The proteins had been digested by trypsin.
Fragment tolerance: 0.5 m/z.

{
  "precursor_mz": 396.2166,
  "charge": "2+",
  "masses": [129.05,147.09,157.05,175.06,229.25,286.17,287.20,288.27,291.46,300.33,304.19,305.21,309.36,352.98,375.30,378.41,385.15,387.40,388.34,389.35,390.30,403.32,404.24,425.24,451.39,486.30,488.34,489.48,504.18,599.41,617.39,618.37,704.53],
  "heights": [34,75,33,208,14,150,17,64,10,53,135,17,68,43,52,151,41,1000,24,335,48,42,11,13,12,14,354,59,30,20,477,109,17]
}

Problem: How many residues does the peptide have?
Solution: 7 residues long.

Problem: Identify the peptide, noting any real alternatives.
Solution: SSEVTIR (confidence 0.99)

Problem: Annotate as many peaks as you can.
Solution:
288.27 y2 +IR
389.35 y3 +T
488.34 y4 +V
617.39 y5 +E
309.36 y5 2+
352.98 y6 2+ +S
304.19 b3 +SSE
403.32 b4 +V
504.18 b5 +T
286.17 b3-H2O
385.15 b4-H2O
486.30 b5-H2O
147.09 a2
375.30 a4
175.06 b2 or y1
387.40 precursor-H2O 2+
390.30 y3 iso1
404.24 b4 iso1
489.48 y4 iso1
618.37 y5 iso1

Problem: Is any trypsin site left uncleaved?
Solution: No.

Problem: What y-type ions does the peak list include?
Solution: y2, y3, y4, y5 and y6.